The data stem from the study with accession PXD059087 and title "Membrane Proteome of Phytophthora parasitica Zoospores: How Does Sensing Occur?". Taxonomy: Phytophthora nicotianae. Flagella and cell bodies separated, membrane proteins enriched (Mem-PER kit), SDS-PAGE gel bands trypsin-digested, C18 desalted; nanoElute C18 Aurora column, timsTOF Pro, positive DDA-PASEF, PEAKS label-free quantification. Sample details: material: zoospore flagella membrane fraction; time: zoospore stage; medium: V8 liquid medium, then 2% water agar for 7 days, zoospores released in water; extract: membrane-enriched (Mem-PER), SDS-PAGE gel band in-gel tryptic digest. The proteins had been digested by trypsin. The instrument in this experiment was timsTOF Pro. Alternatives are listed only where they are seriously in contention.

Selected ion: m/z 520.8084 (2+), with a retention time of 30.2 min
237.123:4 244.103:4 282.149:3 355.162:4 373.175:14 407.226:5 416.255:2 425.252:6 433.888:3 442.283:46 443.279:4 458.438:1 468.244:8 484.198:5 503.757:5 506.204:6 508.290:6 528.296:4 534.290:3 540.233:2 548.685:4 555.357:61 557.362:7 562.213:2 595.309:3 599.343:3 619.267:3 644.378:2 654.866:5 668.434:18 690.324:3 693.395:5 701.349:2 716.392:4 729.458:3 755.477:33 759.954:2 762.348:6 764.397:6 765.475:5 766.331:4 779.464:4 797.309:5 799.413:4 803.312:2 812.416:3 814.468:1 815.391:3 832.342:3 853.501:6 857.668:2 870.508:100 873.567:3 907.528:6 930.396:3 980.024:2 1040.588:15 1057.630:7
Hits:
#1 AVDSLIPIGR [99%]
Modifications: none
Chemical formula: C46H81N13O14
Calculated mass: 1039.6026 Da
Mass error: -0.3 ppm
Explained intensity: 61%
Protein: ATP synthase subunit alpha (atp1, A0A222AK68)
Protein's organism: Phytophthora nicotianae
Fragment matches: b4-H2O = 355.16, b4 = 373.18, y4-NH3 = 425.25, y4 = 442.28, b5-H2O = 468.24, y5 = 555.36, b6 = 599.34, y6 = 668.43, y7 = 755.48, y8 = 870.51